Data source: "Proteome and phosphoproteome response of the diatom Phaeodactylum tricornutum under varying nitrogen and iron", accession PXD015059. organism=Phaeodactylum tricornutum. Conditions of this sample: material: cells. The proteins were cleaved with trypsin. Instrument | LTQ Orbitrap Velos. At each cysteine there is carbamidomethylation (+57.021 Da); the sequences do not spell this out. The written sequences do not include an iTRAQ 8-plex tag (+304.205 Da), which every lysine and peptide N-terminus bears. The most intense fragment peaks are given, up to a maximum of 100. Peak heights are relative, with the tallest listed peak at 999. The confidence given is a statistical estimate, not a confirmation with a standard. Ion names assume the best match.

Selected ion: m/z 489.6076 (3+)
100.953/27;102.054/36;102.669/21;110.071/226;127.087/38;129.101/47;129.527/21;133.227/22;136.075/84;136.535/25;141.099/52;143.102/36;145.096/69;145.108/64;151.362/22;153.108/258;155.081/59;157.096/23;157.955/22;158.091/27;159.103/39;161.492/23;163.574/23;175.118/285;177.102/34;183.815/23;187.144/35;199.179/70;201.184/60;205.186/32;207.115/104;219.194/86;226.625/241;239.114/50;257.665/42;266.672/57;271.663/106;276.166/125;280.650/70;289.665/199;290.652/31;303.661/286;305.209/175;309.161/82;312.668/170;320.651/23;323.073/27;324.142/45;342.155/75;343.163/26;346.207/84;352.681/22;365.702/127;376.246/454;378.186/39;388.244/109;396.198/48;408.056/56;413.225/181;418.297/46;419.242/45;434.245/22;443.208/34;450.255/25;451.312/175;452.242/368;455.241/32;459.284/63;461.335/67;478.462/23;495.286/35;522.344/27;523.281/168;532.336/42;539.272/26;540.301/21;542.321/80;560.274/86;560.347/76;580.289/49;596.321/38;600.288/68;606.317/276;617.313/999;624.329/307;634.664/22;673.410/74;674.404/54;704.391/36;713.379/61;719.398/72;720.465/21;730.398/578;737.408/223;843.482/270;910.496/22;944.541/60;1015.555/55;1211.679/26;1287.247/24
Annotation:
175.118	y1
276.166	y2
413.225	y3
207.115	y3++
280.650	y4++
617.313	y5
309.161	y5++
730.398	y6
365.702	y6++
843.482	y7
944.541	y8
1015.555	y9
452.242	b1
523.281	b2
624.329	b3
737.408	b4
596.321	b8++
158.091	y1-NH3
396.198	y3-NH3
600.288	y5-NH3
713.379	y6-NH3
459.284	b2-CH4SO
606.317	b3-H2O
719.398	b4-H2O
495.286	a2
239.114	internal HT
342.155	internal GFH
455.241	internal LGFH
110.071	immonium H
305.209	intact tag
Suggested sequence: M[Oxidation]ATLLGFHTR (almost certain, 99%)
PTMs: oxidation on M1 | Theoretical neutral mass: 1465.8018 Da | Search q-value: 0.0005 | Measured neutral mass: 1465.801 Da